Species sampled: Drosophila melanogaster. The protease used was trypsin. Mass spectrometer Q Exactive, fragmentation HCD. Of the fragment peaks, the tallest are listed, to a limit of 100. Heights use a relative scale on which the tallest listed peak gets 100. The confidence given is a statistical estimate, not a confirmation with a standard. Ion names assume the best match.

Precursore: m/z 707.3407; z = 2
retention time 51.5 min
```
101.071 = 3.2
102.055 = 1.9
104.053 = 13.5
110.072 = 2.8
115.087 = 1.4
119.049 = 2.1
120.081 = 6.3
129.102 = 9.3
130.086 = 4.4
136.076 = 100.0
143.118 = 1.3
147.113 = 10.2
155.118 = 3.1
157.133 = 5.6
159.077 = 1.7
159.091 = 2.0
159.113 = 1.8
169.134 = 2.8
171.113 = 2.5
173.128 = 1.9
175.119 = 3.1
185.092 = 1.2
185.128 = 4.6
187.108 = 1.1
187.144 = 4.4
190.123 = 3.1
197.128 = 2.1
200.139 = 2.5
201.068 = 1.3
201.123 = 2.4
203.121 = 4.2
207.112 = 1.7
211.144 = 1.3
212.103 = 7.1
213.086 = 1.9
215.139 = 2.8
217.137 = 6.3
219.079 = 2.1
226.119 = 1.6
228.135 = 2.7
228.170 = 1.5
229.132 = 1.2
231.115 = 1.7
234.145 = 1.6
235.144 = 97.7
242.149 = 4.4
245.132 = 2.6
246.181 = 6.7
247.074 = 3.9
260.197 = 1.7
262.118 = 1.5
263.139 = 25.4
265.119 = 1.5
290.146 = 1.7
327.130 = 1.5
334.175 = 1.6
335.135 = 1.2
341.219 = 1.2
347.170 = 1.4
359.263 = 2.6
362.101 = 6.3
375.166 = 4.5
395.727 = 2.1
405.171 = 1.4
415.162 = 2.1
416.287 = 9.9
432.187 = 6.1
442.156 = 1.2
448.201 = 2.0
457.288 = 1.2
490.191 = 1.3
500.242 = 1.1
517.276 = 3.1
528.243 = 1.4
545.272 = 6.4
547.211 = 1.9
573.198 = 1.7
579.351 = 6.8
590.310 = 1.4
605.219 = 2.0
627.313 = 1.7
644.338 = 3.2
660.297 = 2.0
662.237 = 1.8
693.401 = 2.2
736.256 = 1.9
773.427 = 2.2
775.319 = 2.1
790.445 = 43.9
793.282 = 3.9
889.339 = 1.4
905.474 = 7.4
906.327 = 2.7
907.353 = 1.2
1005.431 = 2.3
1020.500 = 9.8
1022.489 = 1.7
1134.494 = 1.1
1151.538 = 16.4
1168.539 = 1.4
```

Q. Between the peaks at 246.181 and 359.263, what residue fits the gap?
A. Delta = 113.082; match: leucine or isoleucine (L/I) (residue mass 113.084).

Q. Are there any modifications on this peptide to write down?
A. No, none to report.

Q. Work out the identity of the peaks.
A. 147.113 -> y_1; 246.181 -> y_2; 359.263 -> y_3; 416.287 -> y_4; 579.351 -> y_5; 790.445 -> y_7; 395.727 -> y_7^2; 905.474 -> y_8; 1020.500 -> y_9; 1151.538 -> y_10; 263.139 -> b_2; 129.102 -> y_1-H2O; 130.086 -> y_1-NH3; 228.170 -> y_2-H2O; 245.132 -> b_2-H2O; 235.144 -> a_2; 143.118 -> internal GI-CO; 171.113 -> internal GI; 185.092 -> internal DP-CO; 203.121 -> internal VM-CO; 212.103 -> internal PN; 213.086 -> internal DP; 219.079 -> internal MD-CO; 231.115 -> internal VM; 247.074 -> internal MD; 327.130 -> internal DPN; 334.175 -> internal YGI; 335.135 -> internal NYG; 362.101 -> internal MDD; 375.166 -> internal PNY; 432.187 -> internal PNYG; 442.156 -> internal DDPN; 490.191 -> internal DPNY; 545.272 -> internal PNYGI; 644.338 -> internal PNYGIV; 104.053 -> imm M; 136.076 -> imm Y

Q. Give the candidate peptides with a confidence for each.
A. YVMDDPNYGIVK
Est. probability: 0.99

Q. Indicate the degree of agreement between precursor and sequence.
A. The calculated m/z comes out at 707.3396, for an error of +1.6 ppm.